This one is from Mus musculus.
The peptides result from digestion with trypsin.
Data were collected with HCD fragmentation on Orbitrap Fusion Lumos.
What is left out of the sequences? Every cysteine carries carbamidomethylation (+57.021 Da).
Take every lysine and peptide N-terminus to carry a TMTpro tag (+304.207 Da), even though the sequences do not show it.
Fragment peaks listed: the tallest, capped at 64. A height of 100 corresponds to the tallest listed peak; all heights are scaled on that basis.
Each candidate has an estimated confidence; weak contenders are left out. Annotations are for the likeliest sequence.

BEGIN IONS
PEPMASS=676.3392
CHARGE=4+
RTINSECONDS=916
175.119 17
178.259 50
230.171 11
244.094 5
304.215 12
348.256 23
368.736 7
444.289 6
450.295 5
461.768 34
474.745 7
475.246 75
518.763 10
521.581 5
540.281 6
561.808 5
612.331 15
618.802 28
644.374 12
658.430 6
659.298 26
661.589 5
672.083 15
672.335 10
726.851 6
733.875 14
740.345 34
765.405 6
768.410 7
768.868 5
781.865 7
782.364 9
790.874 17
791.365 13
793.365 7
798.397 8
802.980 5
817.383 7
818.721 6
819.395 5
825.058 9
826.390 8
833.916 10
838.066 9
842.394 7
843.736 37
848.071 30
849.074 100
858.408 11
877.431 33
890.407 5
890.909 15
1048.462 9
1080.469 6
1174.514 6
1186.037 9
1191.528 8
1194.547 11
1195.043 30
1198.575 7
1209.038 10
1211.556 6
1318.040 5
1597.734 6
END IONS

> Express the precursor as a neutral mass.
2701.328 Da, from (m/z − 1.00728) × 4.

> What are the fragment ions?
m/z 175.119: y1 +R
m/z 304.215: y2(2+) +K
m/z 368.736: y3(2+) +E
m/z 461.768: y5(2+) +GE
m/z 561.808: y7(2+) +AE
m/z 612.331: y8(2+) +T
m/z 733.875: y10(2+) +NE
m/z 798.397: y11(2+) +E
m/z 833.916: y12(2+) +A
m/z 877.431: y13(2+) +S
m/z 475.246: b5(2+)
m/z 518.763: b6(2+) +S
m/z 618.802: b8(2+) +AE
m/z 740.345: b10(2+) +NE
m/z 790.874: b11(2+) +T
m/z 826.390: b12(2+) +A
m/z 890.909: b13(2+) +E
m/z 1048.462: b16(2+) +GEE
m/z 781.865: b11-H2O(2+)
m/z 817.383: b12-H2O(2+)
m/z 672.083: parent-NH3(4+)
m/z 244.094: int EN
m/z 672.335: parent-NH3(4+) iso1
m/z 782.364: b11-H2O(2+) iso1

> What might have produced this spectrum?
* RMQNDSAENETAEGEEKR, probability 0.99

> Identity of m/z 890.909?
m/z 890.909 is b13(2+): the first 13 residues (RMQNDSAENETAE), charge 2+.

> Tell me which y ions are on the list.
y1, y2, y3, y5, y7, y8, y10, y11, y12 and y13.